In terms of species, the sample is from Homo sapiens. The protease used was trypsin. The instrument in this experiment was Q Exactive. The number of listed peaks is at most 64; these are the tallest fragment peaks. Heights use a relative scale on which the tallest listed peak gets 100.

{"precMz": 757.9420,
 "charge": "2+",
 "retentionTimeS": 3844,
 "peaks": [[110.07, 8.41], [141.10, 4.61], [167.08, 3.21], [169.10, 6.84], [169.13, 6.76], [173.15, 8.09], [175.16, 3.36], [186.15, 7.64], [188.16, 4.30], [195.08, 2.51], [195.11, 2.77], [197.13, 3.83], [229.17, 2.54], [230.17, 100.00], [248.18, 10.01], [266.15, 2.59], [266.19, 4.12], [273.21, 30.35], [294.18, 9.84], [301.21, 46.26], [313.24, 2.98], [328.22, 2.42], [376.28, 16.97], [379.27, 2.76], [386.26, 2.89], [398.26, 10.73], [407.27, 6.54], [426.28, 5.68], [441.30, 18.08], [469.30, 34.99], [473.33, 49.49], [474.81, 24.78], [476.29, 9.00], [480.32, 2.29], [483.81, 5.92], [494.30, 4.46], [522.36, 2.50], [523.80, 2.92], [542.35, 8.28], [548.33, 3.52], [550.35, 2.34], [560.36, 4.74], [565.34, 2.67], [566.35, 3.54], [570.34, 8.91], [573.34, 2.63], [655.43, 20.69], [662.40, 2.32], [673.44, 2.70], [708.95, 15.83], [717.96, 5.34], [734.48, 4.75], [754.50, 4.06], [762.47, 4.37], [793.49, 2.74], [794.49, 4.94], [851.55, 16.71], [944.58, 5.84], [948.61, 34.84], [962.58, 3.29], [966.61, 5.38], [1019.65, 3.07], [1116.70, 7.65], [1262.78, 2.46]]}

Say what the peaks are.
  376.28 y1 +K[+229.1629]
  473.33 y2 +P
  523.80 y7++
  301.21 b1 +[+229.1629]-A
  398.26 b2 +P
  469.30 b3 +A
  566.35 b4 +P
  762.47 b6 +PV
  542.35 y3-H3PO4
  655.43 y4-H3PO4
  754.50 y5-H3PO4
  851.55 y6-H3PO4
  426.28 y6-H3PO4++
  948.61 y7-H3PO4
  474.81 y7-H3PO4++
  1019.65 y8-H3PO4
  1116.70 y9-H3PO4
  944.58 b8-H3PO4
  273.21 a1
  441.30 a3
  734.48 a6
  708.95 precursor-H3PO4++
  141.10 internal PA-CO
  169.10 internal PA
  169.13 internal PV-CO
  195.11 internal PP
  197.13 internal PV
  266.15 internal PAP
  294.18 internal PPV
  407.27 internal PPVL
  230.17 cleaved tag

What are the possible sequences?
[+229.1629]-APAPPVLS[+79.9663]PK[+229.1629] [0.99]